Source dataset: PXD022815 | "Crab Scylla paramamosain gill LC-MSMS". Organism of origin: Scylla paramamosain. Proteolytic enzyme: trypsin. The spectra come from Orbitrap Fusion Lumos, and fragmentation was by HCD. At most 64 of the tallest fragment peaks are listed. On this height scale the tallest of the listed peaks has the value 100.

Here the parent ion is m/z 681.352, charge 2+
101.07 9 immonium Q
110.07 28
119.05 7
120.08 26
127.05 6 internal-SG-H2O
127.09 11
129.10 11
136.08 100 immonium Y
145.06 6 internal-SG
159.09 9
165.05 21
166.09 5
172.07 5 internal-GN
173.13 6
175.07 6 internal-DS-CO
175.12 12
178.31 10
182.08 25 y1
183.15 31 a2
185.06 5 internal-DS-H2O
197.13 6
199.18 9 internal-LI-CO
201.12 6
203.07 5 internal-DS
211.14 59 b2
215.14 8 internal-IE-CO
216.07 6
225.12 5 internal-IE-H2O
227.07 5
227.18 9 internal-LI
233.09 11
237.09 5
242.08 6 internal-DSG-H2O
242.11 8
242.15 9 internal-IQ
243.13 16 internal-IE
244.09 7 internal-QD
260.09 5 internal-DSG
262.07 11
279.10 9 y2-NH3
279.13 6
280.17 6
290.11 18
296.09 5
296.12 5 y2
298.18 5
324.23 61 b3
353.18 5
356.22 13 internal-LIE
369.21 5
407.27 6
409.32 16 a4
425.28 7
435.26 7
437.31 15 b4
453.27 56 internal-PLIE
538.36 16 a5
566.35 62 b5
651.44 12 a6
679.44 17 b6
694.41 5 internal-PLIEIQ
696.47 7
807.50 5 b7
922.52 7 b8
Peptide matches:
- LPLIEIQDSGNY, 99%
Calculated monoisotopic mass: 1360.6874 Da
Bond coverage: 9 of 11
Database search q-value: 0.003
Observed mass: 1360.689 Da
Cleavage: one end was not made by the enzyme
Order not fixed by the main ion series: L1-P2, S9-G10